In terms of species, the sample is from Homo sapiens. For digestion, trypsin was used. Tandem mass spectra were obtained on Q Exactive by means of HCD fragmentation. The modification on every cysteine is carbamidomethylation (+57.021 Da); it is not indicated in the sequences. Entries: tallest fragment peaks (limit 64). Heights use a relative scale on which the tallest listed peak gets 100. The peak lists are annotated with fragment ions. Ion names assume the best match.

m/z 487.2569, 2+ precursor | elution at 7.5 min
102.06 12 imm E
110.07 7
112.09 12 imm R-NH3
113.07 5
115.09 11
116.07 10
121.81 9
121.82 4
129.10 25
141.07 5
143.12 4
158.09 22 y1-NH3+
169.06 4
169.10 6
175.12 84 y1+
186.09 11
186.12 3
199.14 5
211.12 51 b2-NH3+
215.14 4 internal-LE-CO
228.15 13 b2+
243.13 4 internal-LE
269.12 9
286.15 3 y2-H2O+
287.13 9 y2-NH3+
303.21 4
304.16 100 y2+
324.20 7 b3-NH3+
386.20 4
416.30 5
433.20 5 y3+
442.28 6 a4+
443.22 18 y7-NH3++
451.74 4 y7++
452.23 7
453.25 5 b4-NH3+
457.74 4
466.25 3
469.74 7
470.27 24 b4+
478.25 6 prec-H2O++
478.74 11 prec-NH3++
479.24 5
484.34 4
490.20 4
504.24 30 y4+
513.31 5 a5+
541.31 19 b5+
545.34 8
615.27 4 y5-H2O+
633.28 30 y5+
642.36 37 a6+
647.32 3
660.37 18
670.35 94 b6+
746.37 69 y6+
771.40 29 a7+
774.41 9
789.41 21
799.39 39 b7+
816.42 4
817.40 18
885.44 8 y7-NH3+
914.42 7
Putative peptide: ARLEAEER
Assignment confidence: confident, 99%
Theoretical neutral mass: 972.4989 Da; Mass error: +0.4 ppm; Matched intensity: 75%; Observed mass: 972.499 Da